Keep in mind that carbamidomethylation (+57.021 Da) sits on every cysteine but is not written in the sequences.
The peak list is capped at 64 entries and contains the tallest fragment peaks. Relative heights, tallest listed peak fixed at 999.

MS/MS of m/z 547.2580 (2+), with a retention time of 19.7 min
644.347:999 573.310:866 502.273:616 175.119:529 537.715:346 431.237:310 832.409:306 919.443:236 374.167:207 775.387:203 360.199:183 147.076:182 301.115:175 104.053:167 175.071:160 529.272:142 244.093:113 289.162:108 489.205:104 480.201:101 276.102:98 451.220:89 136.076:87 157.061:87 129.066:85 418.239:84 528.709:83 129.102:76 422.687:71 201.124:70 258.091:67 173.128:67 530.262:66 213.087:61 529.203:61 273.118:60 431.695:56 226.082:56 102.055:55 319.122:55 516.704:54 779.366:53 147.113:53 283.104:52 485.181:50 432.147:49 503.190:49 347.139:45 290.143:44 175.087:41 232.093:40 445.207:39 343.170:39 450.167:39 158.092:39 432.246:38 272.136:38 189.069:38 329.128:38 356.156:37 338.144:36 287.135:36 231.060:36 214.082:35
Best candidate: SSSGMAAAAAGGR, confident
Modifications: none; Chemical formula: C41H72N16O17S; Calculated mass: 1092.4982 Da; Precursor error: +3.0 ppm; Intensity explained: 70%; Protein: TCP domain-containing protein (Mp_7g09490, A0AAF6BXS8); Order not fixed by the main ion series: none
Explained peaks: 104.053 -> imm M, 129.066 -> int AG, 147.076 -> a(2), 157.061 -> b(2)-H2O, 158.092 -> y(1)-NH3, 175.071 -> b(2), 175.119 -> y(1), 189.069 -> int GM, 214.082 -> int SSG-H2O, 232.093 -> int SSG, 244.093 -> b(3)-H2O, 258.091 -> int SGM-H2O, 272.136 -> y(3)-NH3, 276.102 -> int SGM, 289.162 -> y(3), 301.115 -> b(4)-H2O, 319.122 -> b(4), 343.170 -> y(4)-NH3, 347.139 -> int SGMA, 360.199 -> y(4), 431.237 -> y(5), 450.167 -> b(5), 451.220 -> y(11)-H2O(2+), 502.273 -> y(6), 503.190 -> b(6)-H2O, 573.310 -> y(7), 644.347 -> y(8), 775.387 -> y(9), 832.409 -> y(10), 919.443 -> y(11)

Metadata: The analysed material came from Marchantia polymorpha. Sample conditions: run type: fraction series; material: thallus with rhizoids; pooled conditions: Tak-1, Tak-2, Mpfer-1, Mpmri-1; extract: strong cation exchange fractionation; fraction: SCX fraction 5. Peptides were produced with trypsin as the protease. Instrument: Q Exactive Plus, HCD.